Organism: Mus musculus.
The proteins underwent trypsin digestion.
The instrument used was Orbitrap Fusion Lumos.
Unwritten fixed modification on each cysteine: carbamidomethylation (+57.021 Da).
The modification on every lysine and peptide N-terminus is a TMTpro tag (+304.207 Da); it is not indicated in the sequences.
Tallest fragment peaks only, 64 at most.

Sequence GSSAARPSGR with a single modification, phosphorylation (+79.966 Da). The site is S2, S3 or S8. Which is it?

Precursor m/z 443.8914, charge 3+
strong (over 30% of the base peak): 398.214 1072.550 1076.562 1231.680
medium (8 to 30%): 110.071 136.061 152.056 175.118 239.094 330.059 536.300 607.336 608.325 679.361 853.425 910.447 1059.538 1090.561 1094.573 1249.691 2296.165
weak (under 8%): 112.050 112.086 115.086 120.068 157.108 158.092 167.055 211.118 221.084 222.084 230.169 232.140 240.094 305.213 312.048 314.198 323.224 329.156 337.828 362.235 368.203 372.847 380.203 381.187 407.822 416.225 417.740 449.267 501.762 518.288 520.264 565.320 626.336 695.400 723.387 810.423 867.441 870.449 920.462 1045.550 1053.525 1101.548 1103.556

Ion evidence (b6++ at 417.740, b3 at 536.300 and b4 at 607.336) fits S8, not S3. With the modification on S8 there is a fit to b2 at 449.267, b3 at 536.300 and b4 at 607.336; with it on S2 there is not. The modification lies on S8, hence GSSAARPS[Phospho]GR.

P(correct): 99%
Peak labels: immonium R-NH3 = 112.09, y1-H2O = 157.11, y1-NH3 = 158.09, y1 = 175.12, y2 = 232.14, intact tag = 305.21, b1 = 362.24, y4-H3PO4 = 398.21, b6++ = 417.74, b2 = 449.27, b3-H2O = 518.29, b3 = 536.30, b4 = 607.34, y9-H3PO4 = 870.45